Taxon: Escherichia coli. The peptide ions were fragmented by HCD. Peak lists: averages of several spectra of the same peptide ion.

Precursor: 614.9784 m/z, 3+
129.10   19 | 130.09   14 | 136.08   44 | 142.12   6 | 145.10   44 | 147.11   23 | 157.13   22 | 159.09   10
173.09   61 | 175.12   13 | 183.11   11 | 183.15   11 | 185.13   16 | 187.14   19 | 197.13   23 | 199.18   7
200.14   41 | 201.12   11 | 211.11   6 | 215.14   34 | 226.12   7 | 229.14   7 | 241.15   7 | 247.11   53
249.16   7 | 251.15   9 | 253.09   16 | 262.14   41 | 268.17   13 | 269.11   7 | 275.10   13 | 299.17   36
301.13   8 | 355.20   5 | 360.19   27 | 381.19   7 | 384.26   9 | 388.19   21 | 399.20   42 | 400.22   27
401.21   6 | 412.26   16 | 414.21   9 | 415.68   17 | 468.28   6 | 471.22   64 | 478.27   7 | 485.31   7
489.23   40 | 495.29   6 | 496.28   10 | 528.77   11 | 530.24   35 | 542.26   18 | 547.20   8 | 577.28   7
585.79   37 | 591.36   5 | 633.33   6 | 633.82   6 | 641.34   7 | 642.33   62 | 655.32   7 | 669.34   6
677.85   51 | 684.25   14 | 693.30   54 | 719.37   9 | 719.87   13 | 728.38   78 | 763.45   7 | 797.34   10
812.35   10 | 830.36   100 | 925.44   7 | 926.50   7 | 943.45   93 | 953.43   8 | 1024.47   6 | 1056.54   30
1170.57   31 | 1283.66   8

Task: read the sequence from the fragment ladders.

The precursor at m/z 614.9784, charge 3+, has a neutral mass of 1841.913 Da.

With water plus a proton (19.018) as the starting point, the y ladder from the C-terminus reads:
y1 147.11: +128.09 = K
y2 262.14: +115.03 = D
y3 399.20: +137.06 = H
y4 530.24: +131.04 = M
y5 693.30: +163.06 = Y
y6 830.36: +137.06 = H
y7 943.45: +113.09 = L/I
y8 1056.54: +113.09 = L/I
y9 1170.57: +114.03 = N
y10 1283.66: +113.09 = L/I
Whole peptide (MH+) minus the last y ion: 559.26 = a gap, left open

b series, read from the N-terminus, beginning at a proton (1.007):
b? 275.10: +274.09 = a gap, left open
b? 388.19: +113.09 = L/I
b? 489.23: +101.04 = T

The complement of y 1283.66 lies 71.04 from b 489.23: A

What the steps support is <gap 274.09>LTALNLLHYMHDK; they leave the rest open. Read L as L or I.

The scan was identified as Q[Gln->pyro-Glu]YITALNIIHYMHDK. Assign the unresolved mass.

The gap of 274.09 is Q[Gln->pyro-Glu]Y, calculated 274.095.
The whole peptide comes to 1841.913 Da, against 1841.913 measured.

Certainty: 99%
Assignments: 129.10 [y1-H2O], 130.09 [y1-NH3], 136.08 [imm Y], 145.10 [int TA-CO], 147.11 [y1], 157.13 [int AL-CO], 173.09 [int TA], 185.13 [int AL], 187.14 [int IT-CO], 197.13 [int IT-H2O], 215.14 [int IT], 247.11 [a2], 251.15 [int IH], 253.09 [int HD], 262.14 [y2], 269.11 [int MH], 275.10 [b2], 299.17 [int ALN], 301.13 [int HY], 360.19 [a3], 381.19 [y3-H2O], 388.19 [b3], 399.20 [y3], 400.22 [int TALN], 412.26 [int ALNI], 414.21 [int IHY], 415.68 [y6++], 471.22 [b4-H2O], 478.27 [int NIIH], 489.23 [b4], 528.77 [y8++], 530.24 [y4], 542.26 [b5-H2O], 547.20 [int YMHD], 577.28 [y9-NH3++], 585.79 [y9++], 633.33 [y10-H2O++], 633.82 [y10-NH3++], 642.33 [y10++], 669.34 [y11-NH3++], 677.85 [y11++], 693.30 [y5], 719.37 [y12-H2O++], 719.87 [y12-NH3++], 728.38 [y12++], 812.35 [y6-H2O], 830.36 [y6], 925.44 [y7-H2O], 943.45 [y7], 1056.54 [y8], 1170.57 [y9], 1283.66 [y10]